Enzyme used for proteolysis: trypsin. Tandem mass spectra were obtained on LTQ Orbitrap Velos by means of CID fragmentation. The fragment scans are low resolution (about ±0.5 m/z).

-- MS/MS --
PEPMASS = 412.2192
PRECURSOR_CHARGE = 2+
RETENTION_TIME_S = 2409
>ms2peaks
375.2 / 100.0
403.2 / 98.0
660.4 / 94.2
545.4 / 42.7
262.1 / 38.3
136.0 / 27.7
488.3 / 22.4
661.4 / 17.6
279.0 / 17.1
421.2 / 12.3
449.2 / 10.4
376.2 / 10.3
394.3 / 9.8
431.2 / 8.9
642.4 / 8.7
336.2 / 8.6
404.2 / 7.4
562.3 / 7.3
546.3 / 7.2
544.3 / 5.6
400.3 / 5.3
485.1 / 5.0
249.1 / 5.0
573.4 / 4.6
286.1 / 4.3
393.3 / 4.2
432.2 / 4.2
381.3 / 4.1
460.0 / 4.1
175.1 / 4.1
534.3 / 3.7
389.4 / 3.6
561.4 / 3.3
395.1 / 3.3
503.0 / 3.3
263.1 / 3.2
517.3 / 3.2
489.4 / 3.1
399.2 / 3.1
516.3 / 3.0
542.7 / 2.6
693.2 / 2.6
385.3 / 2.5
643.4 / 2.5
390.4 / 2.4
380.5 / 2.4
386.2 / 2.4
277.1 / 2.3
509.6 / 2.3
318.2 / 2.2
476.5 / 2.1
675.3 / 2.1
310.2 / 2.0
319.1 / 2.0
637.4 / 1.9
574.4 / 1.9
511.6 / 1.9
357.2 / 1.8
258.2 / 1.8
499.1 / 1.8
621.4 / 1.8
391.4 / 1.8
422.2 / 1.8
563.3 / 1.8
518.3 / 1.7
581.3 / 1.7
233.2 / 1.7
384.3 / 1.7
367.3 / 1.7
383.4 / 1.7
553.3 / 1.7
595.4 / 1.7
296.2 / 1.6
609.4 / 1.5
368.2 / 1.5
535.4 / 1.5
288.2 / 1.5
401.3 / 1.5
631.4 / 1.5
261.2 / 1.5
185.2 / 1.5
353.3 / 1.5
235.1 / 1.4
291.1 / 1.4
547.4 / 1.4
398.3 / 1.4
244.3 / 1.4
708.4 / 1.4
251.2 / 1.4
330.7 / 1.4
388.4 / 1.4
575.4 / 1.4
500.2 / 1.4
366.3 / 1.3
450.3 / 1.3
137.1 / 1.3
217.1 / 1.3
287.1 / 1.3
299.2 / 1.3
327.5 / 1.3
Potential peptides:
  YN[Deamidated]GLLSR [firm]
Mods: deamidation on N2 | Chemical formula: C36H58N10O12 | Monoisotopic mass: 822.4236 Da | Mass error: +0.3 ppm | Intensity explained: 71% | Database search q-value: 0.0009 | Precursor neutral mass: 822.424 Da
Fragment annotation: 175.1 = y1; 262.1 = y2; 279.0 = b2; 336.2 = b3; 375.2 = y3; 376.2 = y3 iso1; 403.2 = precursor-H2O++; 421.2 = a4; 431.2 = b4-H2O; 449.2 = b4; 450.3 = b4 iso1; 488.3 = y4; 489.4 = y4 iso1; 534.3 = a5; 544.3 = b5-H2O; 545.4 = y5; 546.3 = y5 iso1; 562.3 = b5; 563.3 = b5 iso1; 642.4 = y6-H2O; 660.4 = y6; 661.4 = y6 iso1